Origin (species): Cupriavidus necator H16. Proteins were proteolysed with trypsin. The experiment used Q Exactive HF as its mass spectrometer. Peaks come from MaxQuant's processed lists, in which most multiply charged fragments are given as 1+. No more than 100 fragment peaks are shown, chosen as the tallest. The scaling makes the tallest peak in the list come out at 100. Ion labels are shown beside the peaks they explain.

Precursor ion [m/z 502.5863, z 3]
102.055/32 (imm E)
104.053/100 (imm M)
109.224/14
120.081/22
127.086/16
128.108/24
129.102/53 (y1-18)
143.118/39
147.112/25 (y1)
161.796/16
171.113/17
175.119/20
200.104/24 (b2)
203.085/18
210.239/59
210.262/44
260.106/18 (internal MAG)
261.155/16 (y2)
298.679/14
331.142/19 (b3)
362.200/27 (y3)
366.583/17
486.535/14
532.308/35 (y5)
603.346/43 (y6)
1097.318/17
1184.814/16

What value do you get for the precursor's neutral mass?
The value is 1504.737 Da, the product of (m/z − 1.00728) and 3.

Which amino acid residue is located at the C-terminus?
It is lysine (K).

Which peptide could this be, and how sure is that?
* AQMAGLEAMAGLTNK (confidence 99%)

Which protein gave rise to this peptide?
Phasin (phaP2, Q7WXD2), residues 12 to 26.

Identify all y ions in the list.
y1, y2, y3, y5 and y6.

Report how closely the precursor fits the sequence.
Computed m/z 502.5865, giving -0.5 ppm error.

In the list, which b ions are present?
b2 and b3.